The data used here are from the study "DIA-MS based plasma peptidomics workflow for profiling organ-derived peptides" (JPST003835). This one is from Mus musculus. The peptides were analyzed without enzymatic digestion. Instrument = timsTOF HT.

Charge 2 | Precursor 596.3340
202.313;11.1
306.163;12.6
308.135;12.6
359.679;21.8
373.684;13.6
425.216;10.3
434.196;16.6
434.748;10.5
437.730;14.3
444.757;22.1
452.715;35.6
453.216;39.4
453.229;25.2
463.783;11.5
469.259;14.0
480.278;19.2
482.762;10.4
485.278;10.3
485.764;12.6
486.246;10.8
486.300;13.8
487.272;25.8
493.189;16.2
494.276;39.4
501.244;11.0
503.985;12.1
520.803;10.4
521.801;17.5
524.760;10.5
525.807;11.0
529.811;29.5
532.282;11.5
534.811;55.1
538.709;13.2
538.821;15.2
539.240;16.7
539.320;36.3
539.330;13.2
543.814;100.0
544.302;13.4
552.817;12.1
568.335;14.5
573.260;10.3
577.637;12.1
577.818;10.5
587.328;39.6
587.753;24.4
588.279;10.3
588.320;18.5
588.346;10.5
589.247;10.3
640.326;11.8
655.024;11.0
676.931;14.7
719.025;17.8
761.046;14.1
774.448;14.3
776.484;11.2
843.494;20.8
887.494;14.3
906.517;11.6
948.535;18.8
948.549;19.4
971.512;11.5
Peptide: DKGDKKTITVS
How sure: 98%
Could also be: n/a
Modifications: none; Formula: C50H90N14O19; Explained intensity: 30%; Backbone bonds with an ion: 6 of 10; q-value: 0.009; Precursor neutral mass: 1190.653 Da
Fragment matches: 306.163 y3, 776.484 y7, 948.535 y9, 538.821 y10++, 494.276 b9++, 543.814 b10++, 529.811 y10-H2O++, 434.748 b8-H2O++, 485.278 b9-H2O++, 485.764 b9-NH3++, 534.811 b10-H2O++, 587.328 precursor-H2O++